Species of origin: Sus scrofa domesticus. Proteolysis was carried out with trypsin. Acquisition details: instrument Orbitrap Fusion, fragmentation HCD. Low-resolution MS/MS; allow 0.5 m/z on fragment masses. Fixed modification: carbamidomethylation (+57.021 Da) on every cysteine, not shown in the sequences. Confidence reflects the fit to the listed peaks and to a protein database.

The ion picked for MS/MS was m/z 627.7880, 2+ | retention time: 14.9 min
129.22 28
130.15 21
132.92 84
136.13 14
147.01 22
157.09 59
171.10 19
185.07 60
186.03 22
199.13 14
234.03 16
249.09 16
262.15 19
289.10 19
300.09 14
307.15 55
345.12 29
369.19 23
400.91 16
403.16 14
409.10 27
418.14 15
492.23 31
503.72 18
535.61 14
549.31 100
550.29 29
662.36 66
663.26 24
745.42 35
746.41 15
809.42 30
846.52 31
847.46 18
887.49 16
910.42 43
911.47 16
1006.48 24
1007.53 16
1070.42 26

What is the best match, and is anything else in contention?
LACTM[Oxidation]LGGQCK
Est. probability: 0.99
Lower-ranked matches: -

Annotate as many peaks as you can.
y1+: 147.01
a2+: 157.09
b2+: 185.07
y2-H2O+: 289.10
y2+: 307.15
b3+: 345.12
y3-NH3+ or a4+: 418.14
y4+: 492.23
y5+: 549.31
y5+ M+1: 550.29
y6+: 662.36
y6+ M+1: 663.26
b7-H2O+: 745.42
b7-H2O+ M+1: 746.41
y7+: 809.42
y8+: 910.42
y8+ M+1: 911.47
y9+: 1070.42

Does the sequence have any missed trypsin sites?
None present.

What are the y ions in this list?
y1, y2, y4, y5, y6, y7, y8 and y9.

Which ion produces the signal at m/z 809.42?
For m/z 809.42, the assignment is y7+: the last 7 residues (MLGGQCK), charge 1+.